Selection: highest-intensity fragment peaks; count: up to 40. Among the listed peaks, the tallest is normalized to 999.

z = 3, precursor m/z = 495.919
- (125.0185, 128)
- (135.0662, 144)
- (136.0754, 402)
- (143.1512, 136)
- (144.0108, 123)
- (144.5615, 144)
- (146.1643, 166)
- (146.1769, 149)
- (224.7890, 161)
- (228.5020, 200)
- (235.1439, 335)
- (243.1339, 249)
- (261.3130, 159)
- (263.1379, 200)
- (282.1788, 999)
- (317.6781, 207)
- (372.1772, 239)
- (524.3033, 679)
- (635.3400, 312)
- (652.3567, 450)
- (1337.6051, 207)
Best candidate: YVLEEAEQLEPR(+10.01)
Assignment confidence: 85%
Close rivals: something else (confidence 15%)
PTMs: a heavy SILAC label on R12
Formula: C59[13C]6H102N12[15N]4O23
Calculated mass: 1484.7386 Da
Matched intensity: 70%
Backbone bonds with an ion: 4 of 11
Taxon: Homo sapiens
Order taken from the database: Y1-V2, L3-E7, L9-E10, P11-R12
Assigned peaks:
m/z 282.1788: y2
m/z 524.3033: y4
m/z 652.3567: y5
m/z 263.1379: b2
m/z 635.3400: y5-NH3
m/z 317.6781: y5-H2O++
m/z 235.1439: a2
m/z 243.1339: int. LE
m/z 372.1772: int. LEE
m/z 136.0754: immonium Y

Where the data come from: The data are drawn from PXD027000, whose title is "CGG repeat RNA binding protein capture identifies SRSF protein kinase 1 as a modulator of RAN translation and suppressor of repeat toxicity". The biological material was derived from Homo sapiens. Recorded for this sample: strain: HEK293T; material: cells; extract: FLAG pull-down of PP7-tagged RNA. The sample was digested using trypsin. The measurements used Orbitrap Fusion as the mass spectrometer and HCD for fragmentation.